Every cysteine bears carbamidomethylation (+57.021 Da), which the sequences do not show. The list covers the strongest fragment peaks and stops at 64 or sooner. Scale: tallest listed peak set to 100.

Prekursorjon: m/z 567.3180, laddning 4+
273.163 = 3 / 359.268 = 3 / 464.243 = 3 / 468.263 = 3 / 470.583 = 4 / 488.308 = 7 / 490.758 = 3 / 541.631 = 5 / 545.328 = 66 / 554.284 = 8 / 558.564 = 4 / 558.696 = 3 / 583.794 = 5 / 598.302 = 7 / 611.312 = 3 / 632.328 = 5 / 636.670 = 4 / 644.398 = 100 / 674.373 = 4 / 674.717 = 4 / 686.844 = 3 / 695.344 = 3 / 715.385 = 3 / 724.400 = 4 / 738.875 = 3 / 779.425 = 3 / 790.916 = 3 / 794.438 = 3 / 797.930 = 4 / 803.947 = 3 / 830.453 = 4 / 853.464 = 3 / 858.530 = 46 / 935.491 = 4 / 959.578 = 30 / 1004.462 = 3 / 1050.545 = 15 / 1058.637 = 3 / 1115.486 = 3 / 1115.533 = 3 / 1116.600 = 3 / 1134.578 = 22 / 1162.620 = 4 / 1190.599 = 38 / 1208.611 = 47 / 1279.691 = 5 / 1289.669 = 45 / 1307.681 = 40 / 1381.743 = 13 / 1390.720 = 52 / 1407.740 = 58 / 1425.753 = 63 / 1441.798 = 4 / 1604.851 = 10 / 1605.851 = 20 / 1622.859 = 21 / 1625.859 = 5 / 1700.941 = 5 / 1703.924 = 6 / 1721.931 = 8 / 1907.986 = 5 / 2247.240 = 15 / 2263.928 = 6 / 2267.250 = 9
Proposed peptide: KPM(ox)VLGHEAAGTVTK(hib)VGELVK (confidence 90%)
Mods: oxidation on M3 and hydroxyisobutyrylation on K15
Chemical formula: C100H172N26O31S
Monoisotopic mass: 2265.2403 Da
Error: +1.2 ppm
Explained intensity: 66%
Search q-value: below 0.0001
Protein match: Sorbitol dehydrogenase (Sord, Q64442)
Taxon: Mus musculus
Precursor neutral mass: 2265.243 Da
Order not shown by the fragments: K1-H7, E8-A10, L19-K21
Labelled peaks: 359.268 (y3), 488.308 (y4), 541.631 (b15³⁺), 545.328 (y5), 554.284 (b11²⁺), 636.670 (b18³⁺), 644.398 (y6), 779.425 (b7), 803.947 (y15-H2O²⁺), 858.530 (y7), 959.578 (y8), 1050.545 (b10), 1058.637 (y9), 1190.599 (b12-H2O), 1208.611 (b12), 1279.691 (a13), 1289.669 (b13-H2O), 1307.681 (b13), 1390.720 (b14-H2O), 1604.851 (b15-H2O), 1605.851 (b15-NH3), 1622.859 (b15), 1703.924 (b16-H2O), 1721.931 (b16), 1907.986 (b18)

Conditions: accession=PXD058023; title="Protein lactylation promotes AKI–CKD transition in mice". Sampled organism(s): Mus musculus. Sample conditions: material: kidney. Peptides were produced with trypsin as the protease. Acquisition was done on timsTOF Pro. These are deconvoluted peaks, so an ion of higher charge, the precursor included, can appear at its 1+ m/z.